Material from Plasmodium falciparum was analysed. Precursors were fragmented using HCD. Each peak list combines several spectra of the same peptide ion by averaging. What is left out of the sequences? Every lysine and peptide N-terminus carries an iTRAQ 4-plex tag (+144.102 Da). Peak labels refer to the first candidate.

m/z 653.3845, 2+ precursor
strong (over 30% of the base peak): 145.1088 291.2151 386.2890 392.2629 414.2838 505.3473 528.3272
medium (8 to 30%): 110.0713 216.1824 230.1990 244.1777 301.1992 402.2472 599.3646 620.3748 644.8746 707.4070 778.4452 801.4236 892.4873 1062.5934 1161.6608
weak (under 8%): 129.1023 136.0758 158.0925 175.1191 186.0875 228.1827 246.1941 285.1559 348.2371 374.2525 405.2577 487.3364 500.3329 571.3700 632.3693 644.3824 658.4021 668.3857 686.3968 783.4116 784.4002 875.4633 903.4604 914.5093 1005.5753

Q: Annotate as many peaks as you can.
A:
291.22	y1
392.26	y2
505.35	y3
620.37	y4
707.41	y5
778.45	y6
892.49	y7
1005.58	y8
1062.59	y9
244.18	b1
301.20	b2
414.28	b3
528.33	b4
599.36	b5
686.40	b6
801.42	b7
914.51	b8
374.25	y2-H2O
487.34	y3-H2O
875.46	y7-NH3
668.39	b6-H2O
783.41	b7-H2O
784.40	b7-NH3
216.18	a1
386.29	a3
500.33	a4
571.37	a5
658.40	a6
644.38	parent-H2O²⁺
644.87	parent-NH3²⁺
158.09	NA-CO internal
186.09	NA internal
285.16	GIN internal
145.11	whole tag

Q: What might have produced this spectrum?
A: VGINASDITK, probability 0.99

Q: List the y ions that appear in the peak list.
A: y1, y2, y3, y4, y5, y6, y7, y8 and y9.